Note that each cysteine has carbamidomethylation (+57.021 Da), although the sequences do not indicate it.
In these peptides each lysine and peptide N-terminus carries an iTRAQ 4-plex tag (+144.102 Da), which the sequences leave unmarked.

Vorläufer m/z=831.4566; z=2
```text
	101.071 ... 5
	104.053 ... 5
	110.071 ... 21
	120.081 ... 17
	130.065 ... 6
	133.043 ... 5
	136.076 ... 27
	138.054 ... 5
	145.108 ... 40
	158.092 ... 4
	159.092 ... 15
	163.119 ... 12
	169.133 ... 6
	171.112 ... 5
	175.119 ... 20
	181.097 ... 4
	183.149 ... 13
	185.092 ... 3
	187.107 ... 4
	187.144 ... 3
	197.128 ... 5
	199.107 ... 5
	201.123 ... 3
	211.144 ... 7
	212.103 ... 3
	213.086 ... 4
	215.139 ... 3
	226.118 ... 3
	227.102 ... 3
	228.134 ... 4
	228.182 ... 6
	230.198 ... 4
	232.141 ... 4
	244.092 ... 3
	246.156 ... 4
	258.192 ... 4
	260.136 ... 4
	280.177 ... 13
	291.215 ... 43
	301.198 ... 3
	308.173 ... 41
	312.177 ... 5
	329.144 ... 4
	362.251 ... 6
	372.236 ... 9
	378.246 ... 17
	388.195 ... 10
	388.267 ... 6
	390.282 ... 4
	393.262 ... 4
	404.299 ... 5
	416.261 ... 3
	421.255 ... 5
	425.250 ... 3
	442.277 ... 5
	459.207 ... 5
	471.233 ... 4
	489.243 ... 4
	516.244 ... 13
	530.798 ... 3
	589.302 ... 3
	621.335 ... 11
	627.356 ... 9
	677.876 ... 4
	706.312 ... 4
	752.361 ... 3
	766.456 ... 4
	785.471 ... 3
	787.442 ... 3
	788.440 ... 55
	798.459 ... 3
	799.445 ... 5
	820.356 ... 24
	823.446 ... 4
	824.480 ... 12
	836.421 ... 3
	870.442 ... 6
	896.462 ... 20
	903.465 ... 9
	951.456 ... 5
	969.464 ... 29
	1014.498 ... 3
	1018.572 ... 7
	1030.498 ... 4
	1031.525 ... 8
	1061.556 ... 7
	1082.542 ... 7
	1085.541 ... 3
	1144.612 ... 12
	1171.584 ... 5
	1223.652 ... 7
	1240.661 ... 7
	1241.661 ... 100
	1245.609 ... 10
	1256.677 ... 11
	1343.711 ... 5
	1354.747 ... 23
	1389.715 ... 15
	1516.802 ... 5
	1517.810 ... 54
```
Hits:
1. YLPLQDFAGISK with a sodium ion in place of a proton (+21.982 Da) (unlocalised), probability 0.90
Observed mass: 1660.899 Da
Explained peaks:
101.071 imm. Q
120.081 imm. F
136.076 imm. Y
145.108 intact tag
280.177 a1
291.215 y1
308.173 b1
378.246 y2
393.262 a2
421.255 b2
621.335 y10(2+)
677.876 y11(2+)
766.456 y6
896.462 b6
903.465 y7
1014.498 y8-17
1031.525 y8
1144.612 y9
1171.584 b9
1223.652 y10-18
1241.661 y10
1354.747 y11

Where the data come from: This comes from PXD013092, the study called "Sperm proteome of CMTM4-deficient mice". The sample under study is from Mus musculus. Cmtm4 knockout mice made by CRISPR-Cas9 show male infertility. Sperm proteins from pooled knockout and wild-type mice were compared by iTRAQ-labelled quantitative proteomics. Sample conditions: material: sperm; itraq mix: Cmtm4 knockout and wild type. Digestion of the proteins employed trypsin. These spectra were measured on Q Exactive.